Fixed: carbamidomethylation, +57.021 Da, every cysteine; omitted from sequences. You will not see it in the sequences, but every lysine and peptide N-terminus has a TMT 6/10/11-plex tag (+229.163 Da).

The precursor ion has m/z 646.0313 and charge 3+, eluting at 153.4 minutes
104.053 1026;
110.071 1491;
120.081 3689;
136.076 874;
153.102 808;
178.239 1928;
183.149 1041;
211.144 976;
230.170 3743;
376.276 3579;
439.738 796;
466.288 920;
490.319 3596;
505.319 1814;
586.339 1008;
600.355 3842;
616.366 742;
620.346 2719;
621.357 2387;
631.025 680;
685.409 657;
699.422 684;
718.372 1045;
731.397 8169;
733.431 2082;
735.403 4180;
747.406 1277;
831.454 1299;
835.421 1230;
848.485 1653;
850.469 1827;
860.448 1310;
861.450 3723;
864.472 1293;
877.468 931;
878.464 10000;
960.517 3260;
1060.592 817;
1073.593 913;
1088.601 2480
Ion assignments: 376.276 [y1 +K], 490.319 [y2 +N], 621.357 [y3 +M], 735.403 [y4 +N], 848.485 [y5 +L], 600.355 [b3 +IQE], 731.397 [b4 +M], 878.464 [b5 +F], 1088.601 [b7 +PL], 718.372 [y4-NH3], 831.454 [y5-NH3], 860.448 [b5-H2O], 850.469 [a5], 183.149 [int. PL-CO], 211.144 [int. PL], 104.053 [Imm-M], 120.081 [Imm-F], 230.170 [whole tag]
Assignment: IQEMFPLLNMNK
Estimated probability: 99%
Modifications: only the fixed ones | Mass error: -0.4 ppm | Intensity explained: 65% | Bond coverage: 8 of 11 | Protein's organism: Felis catus | Observed mass: 1935.072 Da

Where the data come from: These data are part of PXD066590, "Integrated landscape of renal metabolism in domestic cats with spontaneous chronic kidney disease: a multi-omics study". Species sampled: Felis catus. Sample details: material: kidney medulla. Digestion: trypsin. Acquisition was done on Orbitrap Fusion Lumos.